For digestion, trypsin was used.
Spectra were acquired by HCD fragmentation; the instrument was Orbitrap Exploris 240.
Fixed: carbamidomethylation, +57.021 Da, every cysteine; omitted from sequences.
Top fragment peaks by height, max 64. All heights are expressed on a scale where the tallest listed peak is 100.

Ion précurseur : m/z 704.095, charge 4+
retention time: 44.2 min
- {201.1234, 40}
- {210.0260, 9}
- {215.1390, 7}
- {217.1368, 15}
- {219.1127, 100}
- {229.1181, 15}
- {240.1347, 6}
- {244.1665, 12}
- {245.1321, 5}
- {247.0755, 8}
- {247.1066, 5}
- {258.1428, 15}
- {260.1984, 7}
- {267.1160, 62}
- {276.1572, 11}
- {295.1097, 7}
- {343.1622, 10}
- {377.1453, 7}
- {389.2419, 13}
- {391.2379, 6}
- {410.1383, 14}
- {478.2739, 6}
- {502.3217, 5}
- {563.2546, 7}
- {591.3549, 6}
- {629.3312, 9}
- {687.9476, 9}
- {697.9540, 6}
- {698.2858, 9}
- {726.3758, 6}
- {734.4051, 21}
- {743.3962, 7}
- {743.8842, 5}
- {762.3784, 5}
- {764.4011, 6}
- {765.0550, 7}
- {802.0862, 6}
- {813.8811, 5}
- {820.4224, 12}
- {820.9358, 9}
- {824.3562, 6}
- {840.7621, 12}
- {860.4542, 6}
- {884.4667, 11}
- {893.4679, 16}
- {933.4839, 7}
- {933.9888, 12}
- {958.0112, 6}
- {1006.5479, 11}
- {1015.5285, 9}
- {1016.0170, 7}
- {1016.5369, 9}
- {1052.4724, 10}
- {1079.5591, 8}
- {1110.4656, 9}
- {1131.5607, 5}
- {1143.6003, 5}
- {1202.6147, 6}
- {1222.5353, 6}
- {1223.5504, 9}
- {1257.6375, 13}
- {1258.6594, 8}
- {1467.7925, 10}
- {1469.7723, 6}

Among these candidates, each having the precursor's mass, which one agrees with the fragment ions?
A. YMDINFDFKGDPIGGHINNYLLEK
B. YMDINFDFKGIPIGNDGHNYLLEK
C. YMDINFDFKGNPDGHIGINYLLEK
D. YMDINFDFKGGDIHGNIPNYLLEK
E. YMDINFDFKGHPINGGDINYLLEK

Pick A, YMDINFDFKGDPIGGHINNYLLEK. The b and y ions that match come to 20 for A, 13 for B, 13 for C, 13 for D and 13 for E.

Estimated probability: 0.99
Fragment ions:
276.1572,y(2)
389.2419,y(3)
502.3217,y(4)
893.4679,y(7)
1006.5479,y(8)
1143.6003,y(9)
1257.6375,y(11)
629.3312,y(11)++
1467.7925,y(13)
734.4051,y(13)++
820.4224,y(15)++
884.4667,y(16)++
958.0112,y(17)++
1015.5285,y(18)++
726.3758,y(19)+++
764.4011,y(20)+++
1202.6147,y(21)++
802.0862,y(21)+++
295.1097,b(2)
410.1383,b(3)
258.1428,y(2)-H2O
267.1160,a(2)
343.1622,internal DIN
377.1453,internal NFD